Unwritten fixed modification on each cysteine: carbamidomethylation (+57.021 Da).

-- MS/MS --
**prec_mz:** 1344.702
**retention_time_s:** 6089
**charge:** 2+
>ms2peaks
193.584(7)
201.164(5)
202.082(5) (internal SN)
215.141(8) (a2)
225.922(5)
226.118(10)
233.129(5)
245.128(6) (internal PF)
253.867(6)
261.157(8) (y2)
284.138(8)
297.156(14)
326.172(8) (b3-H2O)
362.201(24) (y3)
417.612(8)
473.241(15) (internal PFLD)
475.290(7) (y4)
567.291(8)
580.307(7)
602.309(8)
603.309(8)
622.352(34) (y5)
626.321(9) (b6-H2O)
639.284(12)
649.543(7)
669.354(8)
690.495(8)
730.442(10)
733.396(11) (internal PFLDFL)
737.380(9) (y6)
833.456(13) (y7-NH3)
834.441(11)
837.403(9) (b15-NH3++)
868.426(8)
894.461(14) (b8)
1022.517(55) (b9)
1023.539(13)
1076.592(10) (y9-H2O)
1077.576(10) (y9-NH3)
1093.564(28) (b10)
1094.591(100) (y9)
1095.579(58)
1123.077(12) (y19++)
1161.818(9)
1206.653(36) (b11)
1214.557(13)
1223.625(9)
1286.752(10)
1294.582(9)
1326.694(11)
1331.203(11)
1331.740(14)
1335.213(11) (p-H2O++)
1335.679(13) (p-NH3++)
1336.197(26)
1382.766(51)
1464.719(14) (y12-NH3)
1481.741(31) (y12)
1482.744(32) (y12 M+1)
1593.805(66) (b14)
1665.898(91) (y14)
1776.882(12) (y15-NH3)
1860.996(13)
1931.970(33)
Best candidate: EITVSNIHQAICNIPFLDFLTNK picked at isotope +1 (confidence 0.90)
Modifications: only the fixed ones
Elemental formula: C121H191N31O36S
Bond coverage: 11 of 22
Protein match: YEATS domain-containing protein 2 (YEATS2, Q9ULM3)
Protein positions: 1391-1413
Taxon: Homo sapiens

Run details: Sample species: Homo sapiens. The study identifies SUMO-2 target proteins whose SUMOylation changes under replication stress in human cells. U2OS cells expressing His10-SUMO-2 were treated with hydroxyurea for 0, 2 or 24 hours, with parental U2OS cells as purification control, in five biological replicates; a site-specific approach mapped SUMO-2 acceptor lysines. Conditions of this sample: strain: U2OS; treatment: untreated; time: 0 h; extract: His10-SUMO-2 conjugate purification (denaturing). The digesting enzyme was trypsin. Method used for fragmentation: HCD.